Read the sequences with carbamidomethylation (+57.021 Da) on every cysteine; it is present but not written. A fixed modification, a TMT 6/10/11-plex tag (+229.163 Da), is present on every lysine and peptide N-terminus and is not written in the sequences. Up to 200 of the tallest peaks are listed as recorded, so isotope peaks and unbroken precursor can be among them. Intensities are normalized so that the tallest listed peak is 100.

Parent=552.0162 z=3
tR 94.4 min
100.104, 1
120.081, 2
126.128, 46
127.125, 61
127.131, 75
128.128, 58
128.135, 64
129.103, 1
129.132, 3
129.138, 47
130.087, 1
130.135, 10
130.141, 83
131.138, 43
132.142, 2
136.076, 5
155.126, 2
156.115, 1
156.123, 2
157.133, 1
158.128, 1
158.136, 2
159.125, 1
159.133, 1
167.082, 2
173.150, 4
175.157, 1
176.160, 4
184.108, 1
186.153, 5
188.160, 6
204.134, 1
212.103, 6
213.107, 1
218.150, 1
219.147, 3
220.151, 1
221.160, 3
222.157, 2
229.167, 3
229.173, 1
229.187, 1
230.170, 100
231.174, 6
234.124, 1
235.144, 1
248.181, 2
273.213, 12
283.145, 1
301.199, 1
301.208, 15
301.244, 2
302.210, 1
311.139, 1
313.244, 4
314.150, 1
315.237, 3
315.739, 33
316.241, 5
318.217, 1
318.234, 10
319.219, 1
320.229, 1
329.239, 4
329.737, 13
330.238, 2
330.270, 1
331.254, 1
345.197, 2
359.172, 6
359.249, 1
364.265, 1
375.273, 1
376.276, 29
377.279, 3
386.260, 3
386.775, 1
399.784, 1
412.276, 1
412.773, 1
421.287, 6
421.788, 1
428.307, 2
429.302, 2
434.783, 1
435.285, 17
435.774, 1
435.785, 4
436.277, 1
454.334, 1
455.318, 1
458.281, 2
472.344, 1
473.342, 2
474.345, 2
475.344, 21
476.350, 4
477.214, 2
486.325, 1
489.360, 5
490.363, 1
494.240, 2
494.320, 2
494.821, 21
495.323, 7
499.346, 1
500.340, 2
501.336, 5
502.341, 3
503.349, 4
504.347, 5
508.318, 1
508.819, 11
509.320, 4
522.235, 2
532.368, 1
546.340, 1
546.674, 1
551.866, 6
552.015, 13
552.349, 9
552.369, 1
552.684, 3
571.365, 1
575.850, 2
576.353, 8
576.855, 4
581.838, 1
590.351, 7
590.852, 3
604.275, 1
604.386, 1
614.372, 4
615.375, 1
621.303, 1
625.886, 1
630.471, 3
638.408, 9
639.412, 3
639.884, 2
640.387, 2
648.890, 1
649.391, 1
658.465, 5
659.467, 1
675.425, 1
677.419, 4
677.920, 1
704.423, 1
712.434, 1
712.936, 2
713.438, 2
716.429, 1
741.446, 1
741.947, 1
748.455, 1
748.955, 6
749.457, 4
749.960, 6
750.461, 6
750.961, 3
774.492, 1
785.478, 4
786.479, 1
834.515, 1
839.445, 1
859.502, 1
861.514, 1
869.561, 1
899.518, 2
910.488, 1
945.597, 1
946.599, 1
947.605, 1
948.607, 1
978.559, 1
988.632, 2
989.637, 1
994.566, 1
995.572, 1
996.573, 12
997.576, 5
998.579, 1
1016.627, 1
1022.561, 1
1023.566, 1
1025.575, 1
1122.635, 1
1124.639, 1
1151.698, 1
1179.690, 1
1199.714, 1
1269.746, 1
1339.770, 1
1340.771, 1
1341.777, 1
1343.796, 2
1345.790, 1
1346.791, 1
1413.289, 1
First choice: AKPNFYVK
Assignment confidence: confident
PTMs: only the fixed ones
Molecular formula: C71[13C]12H131N14[15N]3O17
Theoretical neutral mass: 1653.0222 Da
Precursor mass error: +2.7 ppm
Bond coverage: 7 of 7
From protein: Multifunctional fusion protein (rbcS, Q4G3F3)
Peak identities: 120.081 = immonium F, 126.128 = tag reporter, 127.125 = tag reporter, 127.131 = tag reporter, 128.128 = tag reporter, 128.135 = tag reporter, 129.132 = tag reporter, 129.138 = tag reporter, 130.135 = tag reporter, 130.141 = tag reporter, 131.138 = tag reporter, 132.142 = tag reporter isotope, 136.076 = immonium Y, 230.170 = whole tag, 231.174 = whole tag isotope, 273.213 = a1, 301.208 = b1, 302.210 = b1 isotope, 329.737 = b2^2, 330.238 = b2^2 isotope, 359.172 = internal-PNF, 359.249 = y1-NH3, 376.276 = y1, 377.279 = y1 isotope, 435.285 = b4^2, 435.785 = b4^2 isotope, 475.344 = y2, 476.350 = y2 isotope, 508.819 = b5^2, 509.320 = b5^2 isotope, 522.235 = internal-PNFY, 546.340 = p-NH3^3, 546.674 = p-NH3^3 isotope, 552.015 = p^3, 552.349 = p^3 isotope, 552.684 = p^3 2nd isotope, 581.838 = b6-NH3^2, 590.351 = b6^2, 590.852 = b6^2 isotope, 621.303 = internal-PNFYV, 630.471 = a2, 638.408 = y3, 639.412 = y3 isotope, 639.884 = b7^2, 640.387 = b7^2 isotope, 658.465 = b2, 659.467 = b2 isotope, 677.419 = y7^2, 677.920 = y7^2 isotope, 716.429 = internal-KPNF, 785.478 = y4, 786.479 = y4 isotope, 869.561 = b4, 899.518 = y5, 988.632 = a5, 989.637 = a5 isotope, 996.573 = y6, 997.576 = y6 isotope, 998.579 = y6 2nd isotope, 1016.627 = b5, 1151.698 = a6, 1179.690 = b6

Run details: Taxon: Emiliania huxleyi. The proteins underwent trypsin digestion. Acquisition details: instrument Q Exactive HF, fragmentation HCD.